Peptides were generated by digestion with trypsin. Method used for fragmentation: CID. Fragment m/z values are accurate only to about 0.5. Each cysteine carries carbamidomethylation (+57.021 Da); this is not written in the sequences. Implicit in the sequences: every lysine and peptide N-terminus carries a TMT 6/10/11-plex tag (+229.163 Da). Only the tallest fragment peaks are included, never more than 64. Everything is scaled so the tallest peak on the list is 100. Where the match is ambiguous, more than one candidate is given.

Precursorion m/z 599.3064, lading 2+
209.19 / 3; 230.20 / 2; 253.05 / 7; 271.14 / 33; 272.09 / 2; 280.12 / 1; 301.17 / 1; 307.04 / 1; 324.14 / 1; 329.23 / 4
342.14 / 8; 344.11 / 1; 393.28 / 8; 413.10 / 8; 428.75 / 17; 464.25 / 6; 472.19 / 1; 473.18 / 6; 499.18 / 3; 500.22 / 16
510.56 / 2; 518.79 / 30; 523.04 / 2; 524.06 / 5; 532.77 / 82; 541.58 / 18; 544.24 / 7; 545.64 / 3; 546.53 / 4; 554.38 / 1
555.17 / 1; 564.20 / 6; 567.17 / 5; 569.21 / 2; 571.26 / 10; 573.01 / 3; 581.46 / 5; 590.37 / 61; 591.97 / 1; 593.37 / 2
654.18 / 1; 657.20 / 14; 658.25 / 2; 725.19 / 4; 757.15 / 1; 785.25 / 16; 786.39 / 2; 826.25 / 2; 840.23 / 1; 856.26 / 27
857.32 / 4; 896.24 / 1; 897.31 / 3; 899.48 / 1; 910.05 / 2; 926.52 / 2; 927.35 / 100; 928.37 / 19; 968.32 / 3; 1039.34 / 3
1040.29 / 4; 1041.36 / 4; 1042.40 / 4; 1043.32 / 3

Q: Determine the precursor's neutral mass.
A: Using (m/z − 1.00728) × 2, the mass is 1196.598 Da.

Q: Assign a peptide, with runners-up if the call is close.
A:
1. NEAIQAAHD - near certain, 99%

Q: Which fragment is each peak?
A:
b7 927.35
b8 2+ 532.77
precursor-H2O 2+ 590.37
y2 or y5 2+ 271.14
b6 856.26
b7 M+1 928.37
b5 785.25
b4 657.20
y3 342.14
y4 413.10
y2-H2O 253.05
b3 544.24
b2 473.18
b6 M+1 857.32
y7 725.19
b5 M+1 786.39
b4 M+1 658.25

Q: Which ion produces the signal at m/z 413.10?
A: m/z 413.10, ion y4, the last 4 residues (AAHD), charge 1+.